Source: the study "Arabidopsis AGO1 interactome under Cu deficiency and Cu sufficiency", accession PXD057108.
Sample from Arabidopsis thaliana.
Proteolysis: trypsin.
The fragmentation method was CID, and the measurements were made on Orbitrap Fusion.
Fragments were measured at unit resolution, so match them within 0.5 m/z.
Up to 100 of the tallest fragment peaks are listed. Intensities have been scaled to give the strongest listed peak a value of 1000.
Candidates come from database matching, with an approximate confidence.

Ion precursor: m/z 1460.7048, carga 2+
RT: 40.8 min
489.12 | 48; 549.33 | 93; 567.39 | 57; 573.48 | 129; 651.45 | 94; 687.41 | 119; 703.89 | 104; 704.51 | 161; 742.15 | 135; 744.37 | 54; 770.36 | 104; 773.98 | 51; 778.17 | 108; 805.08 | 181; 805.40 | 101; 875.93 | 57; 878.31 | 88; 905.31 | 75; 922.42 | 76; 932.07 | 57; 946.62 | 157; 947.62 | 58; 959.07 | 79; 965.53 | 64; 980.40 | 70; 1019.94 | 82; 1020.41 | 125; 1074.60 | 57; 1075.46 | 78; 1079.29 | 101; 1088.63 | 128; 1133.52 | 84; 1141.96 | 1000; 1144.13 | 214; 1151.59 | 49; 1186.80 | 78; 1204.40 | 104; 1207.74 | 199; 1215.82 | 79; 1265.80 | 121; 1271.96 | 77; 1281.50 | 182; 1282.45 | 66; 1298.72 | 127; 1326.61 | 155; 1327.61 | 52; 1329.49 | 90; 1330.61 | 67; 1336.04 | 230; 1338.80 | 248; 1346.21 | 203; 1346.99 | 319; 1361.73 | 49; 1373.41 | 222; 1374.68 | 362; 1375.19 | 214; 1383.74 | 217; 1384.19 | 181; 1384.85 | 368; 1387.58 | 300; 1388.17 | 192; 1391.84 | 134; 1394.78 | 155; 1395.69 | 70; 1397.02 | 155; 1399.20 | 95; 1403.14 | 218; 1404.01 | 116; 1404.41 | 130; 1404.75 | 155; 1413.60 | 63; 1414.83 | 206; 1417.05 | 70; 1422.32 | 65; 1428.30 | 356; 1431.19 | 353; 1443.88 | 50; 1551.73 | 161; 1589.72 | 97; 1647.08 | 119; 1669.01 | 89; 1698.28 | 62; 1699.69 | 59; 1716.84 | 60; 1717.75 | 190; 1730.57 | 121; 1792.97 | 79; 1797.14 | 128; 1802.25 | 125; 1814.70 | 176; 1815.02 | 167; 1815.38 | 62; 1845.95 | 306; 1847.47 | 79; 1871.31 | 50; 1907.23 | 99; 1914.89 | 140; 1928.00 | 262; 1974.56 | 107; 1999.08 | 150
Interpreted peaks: y(4) 489.12, y(6) 704.51, y(8) 946.62, y(9) 1075.46, y(10) 1204.40, y(14) 1589.72, y(16) 1717.75, y(17) 1814.70, y(18) 1928.00, y(19) 1999.08, y(22)++ 1141.96, b(10) 922.42, b(19) 1716.84, b(20) 1845.95, b(28)++ 1387.58, b(9)-H2O 805.08, b(10)-NH3 905.31, a(11) 965.53, y(8) M+1 947.62
Proposed peptides:
1) GGSTGYDNAVALPAGGRGDEEELSKENVK, 99%
PTMs: none
Elemental formula: C121H194N36O48
Precursor error: +3.6 ppm
Bonds covered: 12 of 28
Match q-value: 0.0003
Measured neutral mass: 2919.395 Da
Stretches of unproven order: G1-D7, N8-V10, A14-G15, G16-D19, E22-L23, S24-K25, E26-V28